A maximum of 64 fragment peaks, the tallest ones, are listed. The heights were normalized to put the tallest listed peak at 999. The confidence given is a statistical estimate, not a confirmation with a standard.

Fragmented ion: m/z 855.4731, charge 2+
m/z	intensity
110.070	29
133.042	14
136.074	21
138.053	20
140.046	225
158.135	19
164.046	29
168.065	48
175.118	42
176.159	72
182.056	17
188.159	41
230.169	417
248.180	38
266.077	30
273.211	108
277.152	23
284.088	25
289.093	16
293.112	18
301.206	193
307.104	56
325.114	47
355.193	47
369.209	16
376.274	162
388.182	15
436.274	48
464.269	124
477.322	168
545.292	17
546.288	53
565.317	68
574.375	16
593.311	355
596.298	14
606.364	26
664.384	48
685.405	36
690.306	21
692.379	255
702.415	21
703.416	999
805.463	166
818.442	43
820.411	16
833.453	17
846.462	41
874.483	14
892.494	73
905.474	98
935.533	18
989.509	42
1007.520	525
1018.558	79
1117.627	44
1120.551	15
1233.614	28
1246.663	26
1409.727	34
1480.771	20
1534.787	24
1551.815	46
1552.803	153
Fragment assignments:
376.274	y(1)
477.322	y(2)
606.364	y(3)
703.416	y(4)
818.442	y(5)
905.474	y(6)
1018.558	y(7)
1117.627	y(8)
1246.663	y(9)
1409.727	y(10)
301.206	b(1)
464.269	b(2)
593.311	b(3)
692.379	b(4)
805.463	b(5)
892.494	b(6)
1007.520	b(7)
1233.614	b(9)
685.405	y(4)-H2O
874.483	b(6)-H2O
989.509	b(7)-H2O
273.211	a(1)
436.274	a(2)
565.317	a(3)
664.384	a(4)
846.462	prec-H2O(2+)
293.112	internal YE
136.074	imm Y
230.169	whole tag
Peptide candidates:
* (+229.16)-AYEVLSDPETK(+229.16) (confident)
Modifications: a TMT 6/10/11-plex tag on the N-terminus and a TMT 6/10/11-plex tag on K11
Formula: C71[13C]8H126N14[15N]2O25
Monoisotopic mass: 1708.9289 Da
Share of listed intensity explained: 76%
Cleavages seen: 10 of 10
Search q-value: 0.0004
Order not fixed by the main ion series: none

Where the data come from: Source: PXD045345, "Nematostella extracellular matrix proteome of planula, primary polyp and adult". Sample source (organism): Nematostella vectensis. Experimental condition: material: decellularized mesoglea (extracellular matrix). Cleavage enzyme: trypsin. The instrument was Q Exactive.